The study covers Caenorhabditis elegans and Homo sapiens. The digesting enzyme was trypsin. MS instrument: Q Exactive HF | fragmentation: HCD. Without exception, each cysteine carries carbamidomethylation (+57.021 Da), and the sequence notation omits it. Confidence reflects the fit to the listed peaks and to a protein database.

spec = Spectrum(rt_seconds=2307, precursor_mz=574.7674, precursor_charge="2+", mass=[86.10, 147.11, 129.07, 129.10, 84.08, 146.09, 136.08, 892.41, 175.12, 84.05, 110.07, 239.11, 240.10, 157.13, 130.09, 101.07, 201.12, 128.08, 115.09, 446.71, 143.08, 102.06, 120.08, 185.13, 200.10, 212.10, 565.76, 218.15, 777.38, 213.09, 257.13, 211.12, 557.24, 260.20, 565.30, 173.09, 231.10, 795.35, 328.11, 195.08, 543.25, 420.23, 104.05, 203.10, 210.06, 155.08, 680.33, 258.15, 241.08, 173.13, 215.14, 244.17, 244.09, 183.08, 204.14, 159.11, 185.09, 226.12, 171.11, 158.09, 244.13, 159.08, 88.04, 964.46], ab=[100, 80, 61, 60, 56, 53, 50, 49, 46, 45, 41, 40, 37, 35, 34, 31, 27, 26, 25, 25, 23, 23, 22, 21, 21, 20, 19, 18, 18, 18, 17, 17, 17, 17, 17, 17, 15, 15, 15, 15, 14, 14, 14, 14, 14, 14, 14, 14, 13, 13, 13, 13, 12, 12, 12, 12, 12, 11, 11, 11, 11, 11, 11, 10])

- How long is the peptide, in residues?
  Residues: 10.

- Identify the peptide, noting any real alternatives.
  QQPDDSSMLK
Estimated confidence: firm

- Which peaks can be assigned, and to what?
  imm. L/I at 86.10, y_1 at 147.11, y_1-H2O at 129.10, imm. K-NH3 at 84.08, y_8 at 892.41, imm. Q-NH3 at 84.05, b_2-H2O at 239.11, b_2-NH3 at 240.10, y_1-NH3 at 130.09, a_1 at 101.07, y_8++ at 446.71, precursor-H2O++ at 565.76, b_2 at 257.13, y_2 at 260.20, y_5 at 565.30, y_7 at 795.35, int. PDD at 328.11, imm. M at 104.05, y_6 at 680.33, imm. D at 88.04